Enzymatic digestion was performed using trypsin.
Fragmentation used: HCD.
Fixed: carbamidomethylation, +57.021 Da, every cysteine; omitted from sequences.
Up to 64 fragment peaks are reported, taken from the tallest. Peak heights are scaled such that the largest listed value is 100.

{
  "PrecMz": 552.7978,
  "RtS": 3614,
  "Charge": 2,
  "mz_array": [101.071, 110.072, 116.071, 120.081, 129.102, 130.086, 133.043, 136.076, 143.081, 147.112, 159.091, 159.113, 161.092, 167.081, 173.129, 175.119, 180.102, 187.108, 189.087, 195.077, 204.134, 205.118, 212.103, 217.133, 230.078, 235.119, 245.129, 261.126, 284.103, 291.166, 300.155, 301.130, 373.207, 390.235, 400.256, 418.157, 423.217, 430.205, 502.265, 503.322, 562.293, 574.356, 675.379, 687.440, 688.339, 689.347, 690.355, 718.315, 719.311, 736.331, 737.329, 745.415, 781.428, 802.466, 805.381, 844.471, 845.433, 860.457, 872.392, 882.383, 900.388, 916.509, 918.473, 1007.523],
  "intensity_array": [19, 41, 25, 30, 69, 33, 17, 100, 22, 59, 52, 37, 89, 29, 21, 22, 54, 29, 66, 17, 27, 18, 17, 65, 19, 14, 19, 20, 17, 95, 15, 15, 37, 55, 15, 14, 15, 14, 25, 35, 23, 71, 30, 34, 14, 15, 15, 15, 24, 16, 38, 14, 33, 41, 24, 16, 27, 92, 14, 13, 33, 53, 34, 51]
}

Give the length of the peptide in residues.
11 residues in total.

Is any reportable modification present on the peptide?
No, none.

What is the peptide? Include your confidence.
TSNDLALVSGK
Confidence in the match: 99%
Close rivals: none

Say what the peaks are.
[(129.10, "y1-H2O+"), (130.09, "y1-NH3+"), (147.11, "y1+"), (161.09, "a2+"), (187.11, "y2-NH3+"), (189.09, "b2+"), (204.13, "y2+"), (291.17, "y3+"), (300.16, "int. DLA"), (373.21, "y4-NH3+"), (390.24, "y4+"), (418.16, "b4+"), (503.32, "y5+"), (574.36, "y6+"), (687.44, "y7+"), (802.47, "y8+"), (916.51, "y9+")]

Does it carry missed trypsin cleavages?
No.

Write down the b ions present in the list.
b2 and b4.

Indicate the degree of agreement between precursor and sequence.
Theoretical m/z = 552.7984, thus error = -1.1 ppm.

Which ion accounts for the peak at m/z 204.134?
The ion y2+ accounts for m/z 204.134: the last 2 residues (GK), charge 1+.